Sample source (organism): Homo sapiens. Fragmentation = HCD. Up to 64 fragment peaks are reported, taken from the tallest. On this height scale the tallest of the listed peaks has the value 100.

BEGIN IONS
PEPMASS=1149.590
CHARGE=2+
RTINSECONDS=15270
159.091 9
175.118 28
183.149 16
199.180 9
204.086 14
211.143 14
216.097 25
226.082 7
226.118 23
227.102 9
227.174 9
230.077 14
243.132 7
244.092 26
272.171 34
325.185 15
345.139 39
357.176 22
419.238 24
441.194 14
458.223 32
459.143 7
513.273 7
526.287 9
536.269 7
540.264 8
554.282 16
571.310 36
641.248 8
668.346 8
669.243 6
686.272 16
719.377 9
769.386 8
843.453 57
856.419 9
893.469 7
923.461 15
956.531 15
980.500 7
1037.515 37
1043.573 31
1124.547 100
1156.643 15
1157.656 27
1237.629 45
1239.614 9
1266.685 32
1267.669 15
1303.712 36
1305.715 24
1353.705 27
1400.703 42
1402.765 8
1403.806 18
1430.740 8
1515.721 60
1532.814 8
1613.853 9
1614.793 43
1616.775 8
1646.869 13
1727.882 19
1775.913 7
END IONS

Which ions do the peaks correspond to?
1124.55  y11
1515.72  y14
1237.63  y12
1614.79  y15
1400.70  y13
345.14  int(TNE)
1037.52  y10
571.31  b5
272.17  y2
458.22  int(ITNE)
175.12  y1
244.09  int(NE)
216.10  int(TN)
419.24  y3
357.18  int(NEI)
1727.88  y16
554.28  b5-NH3
1156.64  b10-H2O
923.46  y8
227.17  b2
719.38  y6
199.18  a2
980.50  y9
226.08  int(NE-H2O)
243.13  int(EI)

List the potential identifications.
- LITNEIVDYISGGGFSNVFPR (0.99)

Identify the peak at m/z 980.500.
The peak at m/z 980.500 belongs to y9, i.e. the last 9 residues (GGFSNVFPR), charge 1+.

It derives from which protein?
Tripeptidyl-peptidase 1 (TPP1, O14773), residues 398 to 418.